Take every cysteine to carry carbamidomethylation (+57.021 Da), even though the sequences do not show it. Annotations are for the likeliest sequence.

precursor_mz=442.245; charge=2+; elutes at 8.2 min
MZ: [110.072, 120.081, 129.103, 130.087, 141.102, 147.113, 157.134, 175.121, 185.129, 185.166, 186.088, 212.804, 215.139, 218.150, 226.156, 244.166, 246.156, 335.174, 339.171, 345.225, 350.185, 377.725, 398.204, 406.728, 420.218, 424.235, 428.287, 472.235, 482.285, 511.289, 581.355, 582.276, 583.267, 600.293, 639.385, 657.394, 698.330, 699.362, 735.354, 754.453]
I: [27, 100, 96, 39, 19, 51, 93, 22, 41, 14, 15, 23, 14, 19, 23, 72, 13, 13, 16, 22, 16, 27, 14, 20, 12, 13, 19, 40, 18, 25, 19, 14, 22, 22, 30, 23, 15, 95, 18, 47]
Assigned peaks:
* 147.11 = y1 +K
* 335.17 = y3 +GM
* 472.24 = y4 +H
* 600.29 = y5 +Q
* 699.36 = y6 +V
* 350.19 = y6++
* 406.73 = y7++ +L
* 185.13 = b2 +AL
* 129.10 = y1-H2O
* 130.09 = y1-NH3
* 583.27 = y5-NH3
* 157.13 = a2
* 110.07 = imm. H
Sequence: ALVQHGMK
Estimated probability: 99%
Elemental formula: C38H66N12O10S
Calculated mass: 882.4746 Da
Share of listed intensity explained: 46%
Bonds covered: 6 of 7
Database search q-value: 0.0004

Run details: The analysed material came from Danio rerio. Digested with trypsin. Acquisition details: instrument Q Exactive HF, fragmentation HCD.